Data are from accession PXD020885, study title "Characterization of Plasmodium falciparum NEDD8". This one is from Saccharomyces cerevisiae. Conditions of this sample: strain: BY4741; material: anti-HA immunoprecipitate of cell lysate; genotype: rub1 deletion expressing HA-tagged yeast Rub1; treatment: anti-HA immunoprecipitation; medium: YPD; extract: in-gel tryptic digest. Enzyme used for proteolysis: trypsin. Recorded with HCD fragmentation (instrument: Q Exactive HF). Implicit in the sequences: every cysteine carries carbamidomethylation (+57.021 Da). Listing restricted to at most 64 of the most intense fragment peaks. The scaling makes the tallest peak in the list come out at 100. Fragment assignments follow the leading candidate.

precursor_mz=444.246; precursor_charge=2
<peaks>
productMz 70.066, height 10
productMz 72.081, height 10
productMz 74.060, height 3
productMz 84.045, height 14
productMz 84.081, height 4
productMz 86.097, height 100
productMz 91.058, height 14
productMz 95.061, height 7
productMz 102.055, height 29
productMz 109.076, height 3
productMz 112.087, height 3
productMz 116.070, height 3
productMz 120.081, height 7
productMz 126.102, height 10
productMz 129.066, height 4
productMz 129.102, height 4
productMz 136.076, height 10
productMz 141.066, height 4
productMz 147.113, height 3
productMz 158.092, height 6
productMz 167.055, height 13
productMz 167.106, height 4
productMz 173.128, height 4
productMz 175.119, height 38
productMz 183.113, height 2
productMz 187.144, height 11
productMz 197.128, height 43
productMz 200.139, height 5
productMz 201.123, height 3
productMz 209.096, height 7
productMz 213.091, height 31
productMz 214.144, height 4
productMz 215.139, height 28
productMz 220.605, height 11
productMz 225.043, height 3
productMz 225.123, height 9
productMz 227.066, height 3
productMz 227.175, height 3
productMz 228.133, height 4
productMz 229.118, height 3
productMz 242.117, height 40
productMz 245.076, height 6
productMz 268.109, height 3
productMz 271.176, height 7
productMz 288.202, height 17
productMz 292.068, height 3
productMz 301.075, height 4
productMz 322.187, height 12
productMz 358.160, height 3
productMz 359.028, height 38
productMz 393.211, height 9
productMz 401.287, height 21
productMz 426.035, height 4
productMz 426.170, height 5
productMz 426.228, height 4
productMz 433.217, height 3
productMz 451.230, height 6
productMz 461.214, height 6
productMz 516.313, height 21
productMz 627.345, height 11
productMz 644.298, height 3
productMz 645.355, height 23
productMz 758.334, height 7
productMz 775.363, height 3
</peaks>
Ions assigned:
  175.12 y1
  288.20 y2
  401.29 y3
  516.31 y4
  645.36 y5
  158.09 y1-NH3
  271.18 y2-NH3
  627.35 y5-H2O
  225.12 b2-H2O
  102.06 a1
  215.14 a2
  201.12 int DL-CO
  227.07 int ED-H2O
  227.18 int LL
  229.12 int DL
  245.08 int ED
  358.16 int LED
  84.05 imm(E-H2O)
  86.10 imm(L/I)
  112.09 imm(R-NH3)
Candidate peptides:
* ELEDLLR (confidence 99%)
Matched intensity: 47%
Cleavages seen: 5 of 6
Protein: NEDD8-activating enzyme E1 regulatory subunit (ULA1, Q12059)
Residues the ladder does not order: E1-L2